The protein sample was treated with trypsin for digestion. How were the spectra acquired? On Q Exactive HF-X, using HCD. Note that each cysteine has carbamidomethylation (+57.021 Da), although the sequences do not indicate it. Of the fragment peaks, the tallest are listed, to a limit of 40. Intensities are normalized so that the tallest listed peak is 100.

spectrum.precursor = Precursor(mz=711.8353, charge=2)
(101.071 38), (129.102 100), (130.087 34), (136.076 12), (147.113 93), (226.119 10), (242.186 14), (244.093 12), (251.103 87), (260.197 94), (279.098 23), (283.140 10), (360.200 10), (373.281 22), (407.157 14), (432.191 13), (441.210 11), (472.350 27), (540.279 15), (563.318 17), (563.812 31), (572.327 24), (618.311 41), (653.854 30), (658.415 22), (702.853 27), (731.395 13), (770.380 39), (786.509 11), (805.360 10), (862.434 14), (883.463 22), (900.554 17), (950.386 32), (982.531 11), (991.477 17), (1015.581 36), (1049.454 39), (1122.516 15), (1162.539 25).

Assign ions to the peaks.
y1 147.113 | y6 618.311 | y7 731.395 | y8 862.434 | y9 991.477 | y10 1122.516 | b4 432.191 | b7 805.360 | y1-H2O 129.102 | y1-NH3 130.087 | b3-H2O 283.140

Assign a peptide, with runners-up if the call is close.
1. GDKMEMLPDTTGK 99%
Further peaks fit a co-eluting peptide: DYQDNKADVILK, 2+, precursor 711.37. Ions: y2 260.197 | b2 279.098 | y3 373.281 | b3 407.157 | y4 472.350 | y6 658.415 | y7 786.509 | y8 900.554 | b8 950.386 | y9 1015.581 | b9 1049.454 | b10 1162.539